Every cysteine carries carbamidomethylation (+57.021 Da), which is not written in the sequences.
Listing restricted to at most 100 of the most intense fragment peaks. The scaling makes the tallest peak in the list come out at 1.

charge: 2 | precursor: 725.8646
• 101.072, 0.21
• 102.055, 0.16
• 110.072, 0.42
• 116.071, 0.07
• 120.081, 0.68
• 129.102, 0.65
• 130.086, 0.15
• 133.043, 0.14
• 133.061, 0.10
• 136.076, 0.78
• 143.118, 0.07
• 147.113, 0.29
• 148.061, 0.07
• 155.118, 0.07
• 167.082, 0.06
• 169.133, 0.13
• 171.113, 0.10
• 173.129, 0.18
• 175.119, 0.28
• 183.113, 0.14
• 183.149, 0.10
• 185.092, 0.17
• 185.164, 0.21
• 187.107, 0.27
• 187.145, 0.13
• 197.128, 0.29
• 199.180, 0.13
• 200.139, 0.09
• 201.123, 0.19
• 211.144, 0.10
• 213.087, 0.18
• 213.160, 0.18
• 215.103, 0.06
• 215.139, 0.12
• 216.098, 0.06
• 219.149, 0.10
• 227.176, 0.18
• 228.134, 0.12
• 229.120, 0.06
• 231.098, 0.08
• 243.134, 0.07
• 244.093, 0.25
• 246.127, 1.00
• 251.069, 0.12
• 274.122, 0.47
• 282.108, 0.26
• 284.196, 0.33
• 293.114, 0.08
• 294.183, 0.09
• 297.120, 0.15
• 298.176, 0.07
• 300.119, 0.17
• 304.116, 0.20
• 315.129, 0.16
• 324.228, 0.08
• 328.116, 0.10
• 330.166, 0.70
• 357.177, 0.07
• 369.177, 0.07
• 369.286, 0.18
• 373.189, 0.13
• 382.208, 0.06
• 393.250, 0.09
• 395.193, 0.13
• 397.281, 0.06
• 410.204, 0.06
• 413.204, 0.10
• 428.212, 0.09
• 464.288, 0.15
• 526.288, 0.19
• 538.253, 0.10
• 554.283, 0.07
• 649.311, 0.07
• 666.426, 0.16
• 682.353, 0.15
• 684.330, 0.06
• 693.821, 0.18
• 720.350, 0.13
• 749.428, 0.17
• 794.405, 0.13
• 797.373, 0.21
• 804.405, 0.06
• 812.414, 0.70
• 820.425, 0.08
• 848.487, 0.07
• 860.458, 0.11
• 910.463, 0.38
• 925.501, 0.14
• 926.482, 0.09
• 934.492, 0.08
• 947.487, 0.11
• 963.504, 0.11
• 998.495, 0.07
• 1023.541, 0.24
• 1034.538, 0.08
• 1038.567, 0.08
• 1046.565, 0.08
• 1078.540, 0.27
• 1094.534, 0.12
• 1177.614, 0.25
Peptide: CLVDDVGEVAFVK
Match confidence: 99%
Modifications: only the fixed ones
Precursor mass error: -1.9 ppm
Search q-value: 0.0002
Protein: Transferrin-like domain-containing protein (pdam_00014712, A0A3M6U3U5)
Location: 246-258
Ion assignments: {"102.055": "E immonium", "120.081": "F immonium", "129.102": "y1-H2O", "130.086": "y1-NH3", "133.043": "a1", "147.113": "y1", "246.127": "a2", "274.122": "b2", "357.177": "int(GEVA)", "373.189": "b3", "393.250": "y3", "464.288": "y4", "749.428": "y7", "848.487": "y8", "963.504": "y9", "1078.540": "y10", "1177.614": "y11"}

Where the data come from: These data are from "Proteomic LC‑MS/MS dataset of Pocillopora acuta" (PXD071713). The sample comes from Pocillopora acuta. Experimental condition: material: whole larvae (pool of 10); time: planula larva. The peptides come from proteins digested with trypsin. For these measurements the instrument was Q Exactive HF and fragmentation was done by HCD.